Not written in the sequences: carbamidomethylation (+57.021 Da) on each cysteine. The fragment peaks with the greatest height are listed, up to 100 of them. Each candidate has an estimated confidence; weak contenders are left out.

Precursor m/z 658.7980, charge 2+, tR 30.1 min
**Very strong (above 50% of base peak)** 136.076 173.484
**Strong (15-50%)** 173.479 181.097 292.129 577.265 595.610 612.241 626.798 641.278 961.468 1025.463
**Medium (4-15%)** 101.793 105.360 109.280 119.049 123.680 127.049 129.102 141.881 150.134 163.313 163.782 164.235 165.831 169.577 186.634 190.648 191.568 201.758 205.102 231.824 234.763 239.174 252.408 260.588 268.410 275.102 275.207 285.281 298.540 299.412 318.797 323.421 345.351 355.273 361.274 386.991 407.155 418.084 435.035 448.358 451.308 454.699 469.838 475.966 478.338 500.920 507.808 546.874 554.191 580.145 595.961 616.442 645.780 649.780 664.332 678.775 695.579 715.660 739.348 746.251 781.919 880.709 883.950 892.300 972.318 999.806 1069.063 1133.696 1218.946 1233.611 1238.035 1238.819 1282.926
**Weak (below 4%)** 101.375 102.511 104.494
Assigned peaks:
275.207 y2 +KK
664.332 y5 +EEM
1025.463 y8 +DM[+15.9949]V
577.265 y9++ +Q
292.129 b2 +YQ
407.155 b3 +D
554.191 b4 +M[+15.9949]
129.102 y1-H2O
961.468 y8-CH4SO
275.102 b2-NH3
626.798 p-CH4SO++
136.076 immonium Y
ID: YQDM[+15.9949]VEEMKK
Match confidence: 99%
Error: +2.0 ppm; Matched intensity: 24%; Bonds covered: 6 of 9; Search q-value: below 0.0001; Species: Chlamydomonas reinhardtii; Observed mass: 1315.581 Da; Order not fixed by the main ion series: E6-M8

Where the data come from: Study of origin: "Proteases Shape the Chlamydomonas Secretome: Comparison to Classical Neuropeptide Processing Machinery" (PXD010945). Derived from Chlamydomonas reinhardtii. Protein cleavage by trypsin. Measured on Orbitrap Fusion (HCD).